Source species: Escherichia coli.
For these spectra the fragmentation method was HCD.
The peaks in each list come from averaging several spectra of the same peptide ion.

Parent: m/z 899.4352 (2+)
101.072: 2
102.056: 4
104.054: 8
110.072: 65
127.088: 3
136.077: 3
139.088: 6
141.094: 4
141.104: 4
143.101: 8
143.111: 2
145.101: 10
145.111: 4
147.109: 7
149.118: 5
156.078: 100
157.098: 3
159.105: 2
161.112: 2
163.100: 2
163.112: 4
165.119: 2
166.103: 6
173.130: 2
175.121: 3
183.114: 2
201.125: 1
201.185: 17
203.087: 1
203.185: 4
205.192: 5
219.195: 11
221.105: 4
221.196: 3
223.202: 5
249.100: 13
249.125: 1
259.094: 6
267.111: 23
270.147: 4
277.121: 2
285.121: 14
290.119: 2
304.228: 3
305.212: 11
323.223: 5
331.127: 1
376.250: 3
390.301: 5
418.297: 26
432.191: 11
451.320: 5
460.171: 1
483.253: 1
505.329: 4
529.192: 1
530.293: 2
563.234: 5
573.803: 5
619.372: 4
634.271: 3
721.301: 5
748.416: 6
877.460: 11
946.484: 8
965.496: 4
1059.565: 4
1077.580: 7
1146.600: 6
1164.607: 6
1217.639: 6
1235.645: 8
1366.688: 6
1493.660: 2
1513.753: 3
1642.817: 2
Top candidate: (+304.21)-ISNEESISAMFEH [high, 99%]
Mods: an iTRAQ 8-plex tag on the N-terminus | Formula: C70[13C]7H120N19[15N]O27S | Theoretical neutral mass: 1796.8558 Da | Cleavages seen: 11 of 12 | Source protein: Ribose-phosphate pyrophosphokinase (prs, P0A717) | Protein positions: 303-315 | Organism: Escherichia coli | Order not fixed by the main ion series: S6-I7
Assignments:
156.08,y1+
285.12,y2+
432.19,y3+
563.23,y4+
634.27,y5+
721.30,y6+
418.30,b1+
505.33,b2+
619.37,b3+
748.42,b4+
877.46,b5+
1077.58,b7+
1164.61,b8+
1235.65,b9+
1366.69,b10+
1513.75,b11+
1642.82,b12+
267.11,y2-H2O+
946.48,b6-H2O+
1059.57,b7-H2O+
1146.60,b8-H2O+
1217.64,b9-H2O+
390.30,a1+
173.13,internal SI-CO
183.11,internal SI-H2O
201.13,internal SI
203.09,internal AM
249.13,internal FE-CO
259.09,internal EE
277.12,internal FE
290.12,internal SAM
331.13,internal SNE
460.17,internal SNEE
102.06,imm(E)
104.05,imm(M)
110.07,imm(H)
305.21,tag ion